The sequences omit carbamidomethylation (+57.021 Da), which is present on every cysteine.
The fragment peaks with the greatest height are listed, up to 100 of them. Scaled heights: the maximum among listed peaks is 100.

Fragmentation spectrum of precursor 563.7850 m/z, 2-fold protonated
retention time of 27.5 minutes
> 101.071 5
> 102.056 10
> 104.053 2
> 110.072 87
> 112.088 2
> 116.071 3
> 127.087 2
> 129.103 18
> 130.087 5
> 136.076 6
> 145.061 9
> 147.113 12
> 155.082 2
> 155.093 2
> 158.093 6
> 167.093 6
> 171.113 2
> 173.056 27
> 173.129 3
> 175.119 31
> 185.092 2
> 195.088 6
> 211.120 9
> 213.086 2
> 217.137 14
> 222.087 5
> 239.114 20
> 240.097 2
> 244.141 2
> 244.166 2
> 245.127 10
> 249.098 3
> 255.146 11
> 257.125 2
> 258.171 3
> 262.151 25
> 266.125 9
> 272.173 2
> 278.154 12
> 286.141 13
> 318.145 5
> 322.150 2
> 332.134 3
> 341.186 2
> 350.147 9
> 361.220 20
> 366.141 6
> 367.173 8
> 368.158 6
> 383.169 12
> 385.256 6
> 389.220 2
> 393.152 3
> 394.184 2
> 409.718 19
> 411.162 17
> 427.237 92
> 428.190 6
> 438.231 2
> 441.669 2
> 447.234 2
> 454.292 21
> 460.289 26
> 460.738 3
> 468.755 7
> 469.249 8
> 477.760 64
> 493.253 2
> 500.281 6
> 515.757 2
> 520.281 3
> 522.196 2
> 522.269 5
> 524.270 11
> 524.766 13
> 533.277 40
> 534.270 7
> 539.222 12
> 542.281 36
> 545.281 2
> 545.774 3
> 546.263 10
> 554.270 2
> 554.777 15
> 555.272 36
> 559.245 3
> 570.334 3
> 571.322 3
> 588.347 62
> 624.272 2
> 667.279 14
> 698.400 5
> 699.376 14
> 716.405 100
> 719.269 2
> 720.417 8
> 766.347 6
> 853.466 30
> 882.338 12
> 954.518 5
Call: [+43.0058]-ETHQQVVSR
Estimated probability: 0.99
Elemental formula: C45H75N17O17; Calculated mass: 1125.5527 Da; Precursor error: +2.5 ppm; Explained intensity: 67%; Protein: Na(+)/H(+) exchange regulatory cofactor NHE-RF1 (NHERF1, O14745); Position in protein: 70-78; Protein's organism: Homo sapiens
Peak labels:
101.071  imm(Q)
102.056  imm(E)
110.072  imm(H)
112.088  imm(R-NH3)
145.061  a1
158.093  y1-NH3
173.056  b1
175.119  y1
211.120  internal TH-CO
239.114  internal TH
244.141  y2-H2O
245.127  y2-NH3
257.125  internal QQ
262.151  y2
266.125  internal HQ
361.220  y3
367.173  internal THQ
383.169  a3
393.152  b3-H2O
394.184  internal HQQ
411.162  b3
427.237  y7 2+
460.289  y4
468.755  y8-H2O 2+
469.249  y8-NH3 2+
477.760  y8 2+
493.253  internal HQQV
522.196  b4-NH3
539.222  b4
554.777  precursor-H2O 2+
555.272  precursor-NH3 2+
570.334  y5-H2O
571.322  y5-NH3
588.347  y5
667.279  b5
698.400  y6-H2O
699.376  y6-NH3
716.405  y6
766.347  b6
853.466  y7
954.518  y8

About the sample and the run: Derived from Homo sapiens. Sample conditions: material: cell line; strain: IGROV1. Digestion: trypsin. Precursor fragmentation: HCD.